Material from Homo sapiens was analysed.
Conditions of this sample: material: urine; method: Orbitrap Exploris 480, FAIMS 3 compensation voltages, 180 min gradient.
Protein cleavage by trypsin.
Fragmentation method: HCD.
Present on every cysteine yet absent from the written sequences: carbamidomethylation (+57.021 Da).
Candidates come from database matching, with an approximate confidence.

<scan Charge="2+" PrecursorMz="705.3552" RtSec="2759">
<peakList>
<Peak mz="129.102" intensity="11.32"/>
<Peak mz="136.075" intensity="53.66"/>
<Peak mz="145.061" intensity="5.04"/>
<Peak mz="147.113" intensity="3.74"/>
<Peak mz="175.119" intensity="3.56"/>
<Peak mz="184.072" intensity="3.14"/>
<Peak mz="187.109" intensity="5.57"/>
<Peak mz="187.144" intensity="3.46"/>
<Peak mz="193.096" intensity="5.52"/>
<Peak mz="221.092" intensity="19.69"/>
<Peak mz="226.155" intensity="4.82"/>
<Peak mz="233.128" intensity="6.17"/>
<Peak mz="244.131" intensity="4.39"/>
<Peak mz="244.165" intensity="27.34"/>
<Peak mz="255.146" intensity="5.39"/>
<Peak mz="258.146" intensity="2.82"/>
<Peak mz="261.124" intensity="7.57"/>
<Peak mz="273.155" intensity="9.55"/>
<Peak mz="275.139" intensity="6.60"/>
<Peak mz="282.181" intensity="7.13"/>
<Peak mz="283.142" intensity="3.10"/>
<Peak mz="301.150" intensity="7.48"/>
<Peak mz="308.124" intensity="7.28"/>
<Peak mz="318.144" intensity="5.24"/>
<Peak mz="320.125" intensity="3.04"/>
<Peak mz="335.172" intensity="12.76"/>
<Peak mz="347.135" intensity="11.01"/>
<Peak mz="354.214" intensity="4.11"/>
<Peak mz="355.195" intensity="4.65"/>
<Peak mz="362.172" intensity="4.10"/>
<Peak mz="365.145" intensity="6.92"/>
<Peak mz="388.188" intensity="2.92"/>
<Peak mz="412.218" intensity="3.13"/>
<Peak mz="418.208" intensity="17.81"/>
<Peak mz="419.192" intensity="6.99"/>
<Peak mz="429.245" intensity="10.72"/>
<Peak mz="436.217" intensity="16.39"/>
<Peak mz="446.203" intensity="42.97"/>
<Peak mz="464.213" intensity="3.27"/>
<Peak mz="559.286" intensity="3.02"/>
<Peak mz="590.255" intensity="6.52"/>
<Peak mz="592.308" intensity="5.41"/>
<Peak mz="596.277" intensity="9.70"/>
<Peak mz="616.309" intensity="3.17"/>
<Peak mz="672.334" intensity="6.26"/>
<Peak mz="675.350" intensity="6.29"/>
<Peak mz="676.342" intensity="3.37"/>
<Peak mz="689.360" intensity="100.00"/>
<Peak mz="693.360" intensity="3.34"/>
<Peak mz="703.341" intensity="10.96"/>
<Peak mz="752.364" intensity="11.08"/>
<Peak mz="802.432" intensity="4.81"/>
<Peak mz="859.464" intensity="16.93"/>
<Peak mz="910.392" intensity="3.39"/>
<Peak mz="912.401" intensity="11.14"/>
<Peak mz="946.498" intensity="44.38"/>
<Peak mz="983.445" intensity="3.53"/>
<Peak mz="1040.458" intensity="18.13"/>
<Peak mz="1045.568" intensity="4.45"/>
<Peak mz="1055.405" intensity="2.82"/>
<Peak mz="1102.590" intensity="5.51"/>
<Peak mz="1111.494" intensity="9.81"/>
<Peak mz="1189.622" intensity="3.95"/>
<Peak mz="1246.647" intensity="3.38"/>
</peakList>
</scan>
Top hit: YGSGVSGIPYGQPK
Certainty: 99%
Chemical formula: C64H96N16O20; Mass error: -2.0 ppm; Explained intensity: 72%; Cleavages seen: 11 of 13; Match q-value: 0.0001; Source protein: Sialidase-1 (NEU1, Q99519); Residues: 242-255; Protein's organism: Homo sapiens
Interpreted peaks: 129.102 y1-H2O+ | 136.075 Imm-Y | 145.061 int(GS) | 147.113 y1+ | 193.096 a2+ | 221.092 b2+ | 226.155 y2-H2O+ | 233.128 int(PY-CO) | 244.131 int(SGV) | 244.165 y2+ | 258.146 int(SGI) | 261.124 int(PY) | 283.142 int(GQP) | 301.150 int(GSGV) | 308.124 b3+ | 318.144 int(PYG) | 347.135 b4-H2O+ | 354.214 y3-H2O+ | 355.195 y3-NH3+ | 365.145 b4+ | 412.218 y4-NH3+ | 429.245 y4+ | 436.217 a5+ | 446.203 b5-H2O+ | 464.213 b5+ | 590.255 b7-H2O+ | 592.308 y5+ | 672.334 y6-NH3+ | 689.360 y6+ | 703.341 b8-H2O+ | 859.464 y8+ | 946.498 y9+ | 1045.568 y10+ | 1102.590 y11+ | 1189.622 y12+ | 1246.647 y13+
Looks chimeric with: VSLAGACGVGGYGSR/2 at m/z 705.84, with 175.119 y1+ | 187.109 b2+ | 596.277 y6+ | 752.364 y8+ | 912.401 y9+ | 1040.458 y11+ | 1111.494 y12+